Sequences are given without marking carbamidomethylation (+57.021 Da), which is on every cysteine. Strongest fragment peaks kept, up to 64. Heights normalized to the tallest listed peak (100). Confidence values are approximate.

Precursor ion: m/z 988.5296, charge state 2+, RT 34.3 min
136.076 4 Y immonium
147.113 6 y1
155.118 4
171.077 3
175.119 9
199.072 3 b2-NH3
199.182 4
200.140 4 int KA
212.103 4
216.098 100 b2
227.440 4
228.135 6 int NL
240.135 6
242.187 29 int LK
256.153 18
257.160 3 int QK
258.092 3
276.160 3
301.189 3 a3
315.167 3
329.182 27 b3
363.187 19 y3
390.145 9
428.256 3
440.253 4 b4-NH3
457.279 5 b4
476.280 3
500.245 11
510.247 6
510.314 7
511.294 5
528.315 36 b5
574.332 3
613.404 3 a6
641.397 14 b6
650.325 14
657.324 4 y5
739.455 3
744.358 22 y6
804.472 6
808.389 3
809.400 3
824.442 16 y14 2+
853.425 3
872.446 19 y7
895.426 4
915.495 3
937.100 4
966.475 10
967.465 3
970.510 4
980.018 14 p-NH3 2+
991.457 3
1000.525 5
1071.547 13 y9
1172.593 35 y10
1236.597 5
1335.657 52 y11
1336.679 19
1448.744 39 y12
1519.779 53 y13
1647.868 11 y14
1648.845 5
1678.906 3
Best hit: TNLKALYTAQKSFFSEK (firm, 99%)
Formula: C91H142N22O27 | Monoisotopic mass: 1975.0415 Da | Precursor mass error: +1.6 ppm | Cleavages seen: 12 of 16 | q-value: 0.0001 | Source protein: Type IV major pilin protein PilA (pilA, Q59589) | Position in protein: 50-66 | Precursor neutral mass: 1975.045 Da | Order not fixed by the main ion series: T1-N2, A9-Q10, S15-E16

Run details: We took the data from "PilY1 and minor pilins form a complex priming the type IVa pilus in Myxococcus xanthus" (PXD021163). Sample organism: Myxococcus xanthus DK 1622. Sample conditions: strain: DK1622 derivative. Proteins were cut into peptides with trypsin. Mass spectrometer: Q Exactive.